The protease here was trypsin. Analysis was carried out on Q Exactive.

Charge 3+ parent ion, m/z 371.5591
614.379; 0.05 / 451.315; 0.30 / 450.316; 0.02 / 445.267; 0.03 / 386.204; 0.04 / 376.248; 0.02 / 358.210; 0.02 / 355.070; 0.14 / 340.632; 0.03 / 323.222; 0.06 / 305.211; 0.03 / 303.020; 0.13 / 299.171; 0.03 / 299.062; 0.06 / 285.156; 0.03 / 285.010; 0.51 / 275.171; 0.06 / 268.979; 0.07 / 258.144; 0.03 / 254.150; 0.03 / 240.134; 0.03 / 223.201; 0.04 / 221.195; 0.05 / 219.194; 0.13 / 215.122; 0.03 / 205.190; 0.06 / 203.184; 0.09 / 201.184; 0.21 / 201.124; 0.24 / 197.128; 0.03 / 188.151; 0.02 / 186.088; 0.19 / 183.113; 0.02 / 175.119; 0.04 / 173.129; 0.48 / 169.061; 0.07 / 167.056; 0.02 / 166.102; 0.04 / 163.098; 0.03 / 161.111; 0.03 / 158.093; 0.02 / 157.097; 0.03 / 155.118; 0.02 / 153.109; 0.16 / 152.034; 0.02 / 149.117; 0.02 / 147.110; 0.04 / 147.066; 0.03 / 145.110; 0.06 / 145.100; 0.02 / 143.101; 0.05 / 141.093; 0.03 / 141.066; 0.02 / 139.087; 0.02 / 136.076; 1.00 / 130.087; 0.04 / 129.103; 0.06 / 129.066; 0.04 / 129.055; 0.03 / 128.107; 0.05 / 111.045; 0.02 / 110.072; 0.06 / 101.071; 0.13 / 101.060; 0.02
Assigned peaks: 451.315 -> y1; 614.379 -> y2; 201.124 -> b2; 258.144 -> b3; 386.204 -> b4; 183.113 -> b2-18; 240.134 -> b3-18; 173.129 -> a2; 358.210 -> a4; 285.156 -> internal VGQ; 299.171 -> internal GQL; 101.071 -> immonium Q; 136.076 -> immonium Y; 305.211 -> tag ion
Possible identities:
1. TVGQLYK(+304.21) (0.98)
Molecular formula: C44[13C]7H85N12[15N]O14
Theoretical neutral mass: 1111.6544 Da
Mass error: +0.9 ppm
Share of listed intensity explained: 44%
Bonds covered: 5 of 6
Measured neutral mass: 1111.655 Da
Residues whose order the peaks leave open: T1-V2